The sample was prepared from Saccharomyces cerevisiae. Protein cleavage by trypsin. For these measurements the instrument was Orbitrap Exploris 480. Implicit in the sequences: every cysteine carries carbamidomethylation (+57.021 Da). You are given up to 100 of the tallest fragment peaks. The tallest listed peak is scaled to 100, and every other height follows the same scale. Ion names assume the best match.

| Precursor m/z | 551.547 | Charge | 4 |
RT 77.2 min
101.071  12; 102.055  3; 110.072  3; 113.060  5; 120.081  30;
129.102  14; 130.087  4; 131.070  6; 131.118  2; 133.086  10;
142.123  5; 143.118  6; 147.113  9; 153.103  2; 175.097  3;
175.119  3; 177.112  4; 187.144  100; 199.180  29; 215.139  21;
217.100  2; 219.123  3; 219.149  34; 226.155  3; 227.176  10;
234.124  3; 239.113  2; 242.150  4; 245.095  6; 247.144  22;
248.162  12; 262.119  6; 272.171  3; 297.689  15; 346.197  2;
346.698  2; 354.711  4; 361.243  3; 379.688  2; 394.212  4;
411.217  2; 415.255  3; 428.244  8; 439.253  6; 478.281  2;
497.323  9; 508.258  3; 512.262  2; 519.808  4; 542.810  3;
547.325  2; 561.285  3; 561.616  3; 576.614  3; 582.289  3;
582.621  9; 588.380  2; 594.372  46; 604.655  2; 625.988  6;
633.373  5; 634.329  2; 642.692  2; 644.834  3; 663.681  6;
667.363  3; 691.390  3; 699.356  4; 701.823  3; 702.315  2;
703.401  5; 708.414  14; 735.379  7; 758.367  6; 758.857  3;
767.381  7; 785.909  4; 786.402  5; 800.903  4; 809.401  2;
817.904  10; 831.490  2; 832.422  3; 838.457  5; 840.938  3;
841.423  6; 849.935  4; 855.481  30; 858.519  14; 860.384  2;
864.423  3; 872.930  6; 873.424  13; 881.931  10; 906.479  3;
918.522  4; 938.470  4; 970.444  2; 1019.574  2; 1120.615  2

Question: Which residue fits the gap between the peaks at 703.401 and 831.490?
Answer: Taking the difference yields 128.089, in agreement with lysine (K), residue mass 128.095.

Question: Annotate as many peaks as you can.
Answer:
- 147.11: y1
- 248.16: y2
- 361.24: y3
- 703.40: y6
- 831.49: y7
- 918.52: y8
- 1019.57: y9
- 1120.62: y10
- 634.33: y11++
- 767.38: y13++
- 817.90: y14++
- 881.93: y15++
- 938.47: y16++
- 625.99: y16+++
- 663.68: y17+++
- 215.14: b2
- 129.10: y1-H2O
- 130.09: y1-NH3
- 735.38: y13-CH4SO++
- 758.37: y13-H2O++
- 758.86: y13-NH3++
- 785.91: y14-CH4SO++
- 809.40: y14-NH3++
- 849.94: y15-CH4SO++
- 872.93: y15-H2O++
- 873.42: y15-NH3++
- 906.48: y16-CH4SO++
- 187.14: a2
- 101.07: imm Q
- 102.06: imm E
- 110.07: imm H

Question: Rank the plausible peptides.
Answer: TILIQTHEM(+15.99)TTSKDNILTK
Match confidence: firm, 99%
Not ruled out: none close
Looks chimeric with: FVFNPPKPR (2+), giving y1 175.12, b2 247.14, y2 272.17, b3 394.21, b4 508.26, y5 594.37, y6 708.41, y7 855.48